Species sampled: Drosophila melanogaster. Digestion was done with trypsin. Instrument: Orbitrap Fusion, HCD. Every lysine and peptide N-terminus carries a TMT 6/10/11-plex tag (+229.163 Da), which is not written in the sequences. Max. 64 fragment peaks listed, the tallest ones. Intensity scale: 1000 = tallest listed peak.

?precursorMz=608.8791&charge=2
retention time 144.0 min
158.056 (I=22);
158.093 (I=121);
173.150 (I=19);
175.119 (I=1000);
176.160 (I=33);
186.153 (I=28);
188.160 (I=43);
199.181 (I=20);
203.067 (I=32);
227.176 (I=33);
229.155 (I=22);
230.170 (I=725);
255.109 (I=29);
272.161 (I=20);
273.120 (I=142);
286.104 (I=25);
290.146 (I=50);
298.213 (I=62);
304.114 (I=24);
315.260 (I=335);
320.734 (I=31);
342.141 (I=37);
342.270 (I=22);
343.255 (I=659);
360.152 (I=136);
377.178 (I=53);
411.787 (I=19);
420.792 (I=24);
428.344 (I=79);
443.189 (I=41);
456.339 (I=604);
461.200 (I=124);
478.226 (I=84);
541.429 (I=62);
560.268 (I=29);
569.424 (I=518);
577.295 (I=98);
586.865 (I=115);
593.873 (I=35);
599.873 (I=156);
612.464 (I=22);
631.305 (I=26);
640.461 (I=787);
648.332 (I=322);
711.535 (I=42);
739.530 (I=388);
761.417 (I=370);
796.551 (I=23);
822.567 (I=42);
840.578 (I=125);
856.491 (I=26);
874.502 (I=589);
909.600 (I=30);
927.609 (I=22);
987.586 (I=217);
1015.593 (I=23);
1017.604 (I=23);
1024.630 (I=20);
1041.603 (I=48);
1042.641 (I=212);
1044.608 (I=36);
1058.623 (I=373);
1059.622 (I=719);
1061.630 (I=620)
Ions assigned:
y(1) +R 175.119
y(2) +D 290.146
y(3) +S 377.178
y(4) +T 478.226
y(5) +V 577.295
y(6) +A 648.332
y(7) +I 761.417
y(8) +L 874.502
b(1) +L 343.255
b(2) +L 456.339
b(3) +I 569.424
b(4) +A 640.461
b(5) +V 739.530
b(6) +T 840.578
b(7) +S 927.609
b(8) +D 1042.641
y(1)-NH3 158.093
y(2)-NH3 273.120
y(3)-NH3 360.152
y(4)-NH3 461.200
y(5)-NH3 560.268
y(6)-NH3 631.305
y(8)-H2O 856.491
b(6)-H2O 822.567
b(7)-H2O 909.600
b(8)-H2O 1024.630
a(1) 315.260
a(2) 428.344
a(3) 541.429
a(4) 612.464
a(5) 711.535
prec-H2O²⁺ 599.873
internal LI-CO 199.181
internal SD 203.067
internal LI 227.176
internal AVT 272.161
internal TSD-H2O 286.104
internal LIA 298.213
internal TSD 304.114
whole tag 230.170
Top hit: LLIAVTSDR
Reliability: near certain
Alternatives: none found
Calculated monoisotopic mass: 1215.7390 Da | Precursor error: +3.8 ppm | Share of listed intensity explained: 76% | Bonds covered: 8 of 8 | Protein's organism: Drosophila melanogaster | Observed mass: 1215.744 Da